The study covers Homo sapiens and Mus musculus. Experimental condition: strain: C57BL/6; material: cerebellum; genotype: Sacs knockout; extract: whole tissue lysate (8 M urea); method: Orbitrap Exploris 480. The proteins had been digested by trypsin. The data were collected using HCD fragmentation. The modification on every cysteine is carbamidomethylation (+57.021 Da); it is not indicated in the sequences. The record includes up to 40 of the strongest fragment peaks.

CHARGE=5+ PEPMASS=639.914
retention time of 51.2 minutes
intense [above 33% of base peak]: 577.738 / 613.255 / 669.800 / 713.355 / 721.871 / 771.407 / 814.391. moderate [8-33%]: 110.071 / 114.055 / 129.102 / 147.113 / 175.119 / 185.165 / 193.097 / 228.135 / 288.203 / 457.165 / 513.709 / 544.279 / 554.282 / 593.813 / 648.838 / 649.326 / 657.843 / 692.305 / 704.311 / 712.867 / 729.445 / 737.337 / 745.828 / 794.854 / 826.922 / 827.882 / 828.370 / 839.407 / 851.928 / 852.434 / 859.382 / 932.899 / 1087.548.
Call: HCAYEHDIQALSTQVQQVQDDGQRLQK
Confidence: high, 90%
Could also be: nothing close
Explained intensity: 65%
Bond coverage: 11 of 26
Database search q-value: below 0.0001
Species: Mus musculus
Annotation:
147.113 → y1
1087.548 → y9
544.279 → y9²⁺
593.813 → y10²⁺
657.843 → y11²⁺
721.871 → y12²⁺
771.407 → y13²⁺
457.165 → b7²⁺
513.709 → b8²⁺
577.738 → b9²⁺
613.255 → b10²⁺
669.800 → b11²⁺
129.102 → y1-H2O
648.838 → y11-H2O²⁺
649.326 → y11-NH3²⁺
712.867 → y12-H2O²⁺
713.355 → y12-NH3²⁺
826.922 → y14-NH3²⁺
704.311 → b12-H2O²⁺
228.135 → internal QV
110.071 → Imm-H